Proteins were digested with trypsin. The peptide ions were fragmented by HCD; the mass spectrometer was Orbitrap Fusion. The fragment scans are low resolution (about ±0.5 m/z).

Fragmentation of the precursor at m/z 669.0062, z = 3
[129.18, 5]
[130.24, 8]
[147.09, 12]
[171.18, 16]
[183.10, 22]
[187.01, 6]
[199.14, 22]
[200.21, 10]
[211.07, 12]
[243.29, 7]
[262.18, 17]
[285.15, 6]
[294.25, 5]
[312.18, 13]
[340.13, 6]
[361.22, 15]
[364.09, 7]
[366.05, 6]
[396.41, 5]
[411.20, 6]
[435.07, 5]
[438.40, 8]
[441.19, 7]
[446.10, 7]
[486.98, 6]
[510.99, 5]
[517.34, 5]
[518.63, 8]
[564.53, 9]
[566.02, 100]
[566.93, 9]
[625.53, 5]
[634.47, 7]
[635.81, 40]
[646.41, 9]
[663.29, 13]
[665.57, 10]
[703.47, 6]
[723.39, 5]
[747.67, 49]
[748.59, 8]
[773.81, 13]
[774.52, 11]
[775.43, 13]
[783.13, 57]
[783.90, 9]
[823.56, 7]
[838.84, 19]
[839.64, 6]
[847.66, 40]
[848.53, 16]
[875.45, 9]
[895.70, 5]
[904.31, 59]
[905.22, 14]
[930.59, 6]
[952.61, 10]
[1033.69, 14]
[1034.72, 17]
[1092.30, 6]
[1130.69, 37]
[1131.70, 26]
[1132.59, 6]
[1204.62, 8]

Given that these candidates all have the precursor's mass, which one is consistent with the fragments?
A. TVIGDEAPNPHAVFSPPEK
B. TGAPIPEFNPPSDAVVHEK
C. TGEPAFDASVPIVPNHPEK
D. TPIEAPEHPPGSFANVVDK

D, namely TPIEAPEHPPGSFANVVDK. Matching b and y ions: 6 for A, 4 for B, 7 for C and 21 for D.

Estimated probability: 0.99
Peak annotations: 566.02 y11^2, 904.31 y17^2, 783.13 y15^2, 747.67 y14^2, 847.66 y16^2, 635.81 y18^3, 1130.69 y11, 1131.70 y11+i, 199.14 b2, 262.18 y2, 171.18 a2, 361.22 y3, 1033.69 y10, 312.18 b3, 663.29 precursor-H2O^3, 773.81 b15^2 or y15-H2O^2, 775.43 y7-NH3, 147.09 y1, 952.61 y18^2, 875.45 b8, 438.40 b8^2, 634.47 y12^2, 441.19 b4, 486.98 b9^2, 517.34 y10^2, 294.25 b3-H2O, 625.53 y12-H2O^2, 129.18 y1-H2O